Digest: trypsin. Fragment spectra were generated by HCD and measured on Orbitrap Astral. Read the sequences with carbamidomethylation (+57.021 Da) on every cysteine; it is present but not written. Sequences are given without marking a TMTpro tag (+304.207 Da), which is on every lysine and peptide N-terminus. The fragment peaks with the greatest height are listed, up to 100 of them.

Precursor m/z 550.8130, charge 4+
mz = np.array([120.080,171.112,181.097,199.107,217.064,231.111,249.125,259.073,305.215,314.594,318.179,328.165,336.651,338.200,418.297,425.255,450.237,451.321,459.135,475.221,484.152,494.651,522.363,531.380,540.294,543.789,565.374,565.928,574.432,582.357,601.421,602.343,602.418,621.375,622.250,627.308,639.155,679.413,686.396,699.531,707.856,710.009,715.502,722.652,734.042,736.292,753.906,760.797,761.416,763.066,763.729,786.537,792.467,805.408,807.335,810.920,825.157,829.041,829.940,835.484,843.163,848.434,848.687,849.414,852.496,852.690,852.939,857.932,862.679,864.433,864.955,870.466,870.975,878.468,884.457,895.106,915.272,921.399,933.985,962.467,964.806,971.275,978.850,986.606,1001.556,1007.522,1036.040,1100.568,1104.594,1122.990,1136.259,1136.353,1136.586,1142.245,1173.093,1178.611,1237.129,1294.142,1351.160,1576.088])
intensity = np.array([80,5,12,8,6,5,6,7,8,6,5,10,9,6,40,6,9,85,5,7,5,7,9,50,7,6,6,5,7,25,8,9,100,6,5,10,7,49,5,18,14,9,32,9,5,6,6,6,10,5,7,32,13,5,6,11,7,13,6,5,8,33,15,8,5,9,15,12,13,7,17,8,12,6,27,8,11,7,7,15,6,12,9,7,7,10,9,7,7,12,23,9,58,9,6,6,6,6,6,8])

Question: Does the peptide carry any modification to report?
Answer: Modified: yes (oxidation on M10).

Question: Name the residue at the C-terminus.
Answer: Lysine (K)

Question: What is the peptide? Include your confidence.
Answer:
1. ILALAPTFEM[+15.9949]NPMK	99%

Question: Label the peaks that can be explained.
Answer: 451.32 -> y1, 582.36 -> y2, 679.41 -> y3, 707.86 -> y9++, 418.30 -> b1, 531.38 -> b2, 602.42 -> b3, 715.50 -> b4, 786.54 -> b5, 574.43 -> a3, 475.22 -> int PTFE, 622.25 -> int PTFEM[+15.9949], 736.29 -> int PTFEM[+15.9949]N, 120.08 -> Imm-F, 305.22 -> tag ion